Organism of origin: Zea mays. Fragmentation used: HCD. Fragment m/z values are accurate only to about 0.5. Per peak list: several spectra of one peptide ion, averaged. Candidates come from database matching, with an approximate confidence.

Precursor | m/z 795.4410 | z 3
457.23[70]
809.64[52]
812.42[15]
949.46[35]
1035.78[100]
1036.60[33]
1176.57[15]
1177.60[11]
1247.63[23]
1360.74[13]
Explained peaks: 457.23 = y4; 812.42 = y7 +QVQ; 949.46 = y8 +H; 1176.57 = y10 +NI; 1247.63 = y11 +A; 1360.74 = y12 +L; 809.64 = y15^2 +GSL; 1035.78 = y19^2; 1177.60 = y10 13C
Suggested sequence: QWPELIGSLLANIHQVQPNVK (90%)
Modifications: none | Chemical formula: C109H174N30O30 | Matched intensity: 91% | Cleavages seen: 8 of 20 | Residues the ladder does not order: Q1-W2, P3-I6, G7-L9, N12-I13, Q15-Q17, P18-K21